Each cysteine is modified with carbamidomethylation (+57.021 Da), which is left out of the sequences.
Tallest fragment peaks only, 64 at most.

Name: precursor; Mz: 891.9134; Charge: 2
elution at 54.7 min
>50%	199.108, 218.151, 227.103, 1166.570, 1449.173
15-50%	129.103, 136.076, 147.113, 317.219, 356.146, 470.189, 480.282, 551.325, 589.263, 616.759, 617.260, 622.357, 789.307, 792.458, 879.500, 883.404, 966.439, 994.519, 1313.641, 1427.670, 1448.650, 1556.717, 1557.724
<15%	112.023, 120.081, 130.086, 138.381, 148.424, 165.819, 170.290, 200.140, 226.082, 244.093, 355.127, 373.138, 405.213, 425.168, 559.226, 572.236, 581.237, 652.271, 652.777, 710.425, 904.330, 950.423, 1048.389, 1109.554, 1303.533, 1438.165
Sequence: PEENFGDDSGLAAYVAK - very high, 99%
Monoisotopic mass: 1781.8108 Da | Precursor error: +0.8 ppm | Protein match: 2-Hydroxyacid oxidase 1 (HAO1, Q9UJM8) | Residues: 195-211 | Species: Homo sapiens
Assigned peaks: 120.081 imm. F, 129.103 y1-H2O, 130.086 y1-NH3, 136.076 imm. Y, 147.113 y1, 199.108 a2, 200.140 y2-H2O, 218.151 y2, 226.082 internal EN-H2O, 227.103 b2, 244.093 internal EN, 317.219 y3, 355.127 internal EEN-H2O, 356.146 b3, 373.138 internal EEN, 405.213 internal AAYV, 470.189 b4, 480.282 y4, 551.325 y5, 589.263 a5, 617.260 b5, 622.357 y6, 789.307 b7, 792.458 y8, 879.500 y9, 883.404 precursor-NH3^2+, 904.330 b8, 994.519 y10, 1048.389 b10, 1109.554 y11, 1166.570 y12, 1313.641 y13, 1427.670 y14, 1556.717 y15, 1557.724 y15 isotope

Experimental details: The sample derives from Homo sapiens. Fragmentation was done with HCD.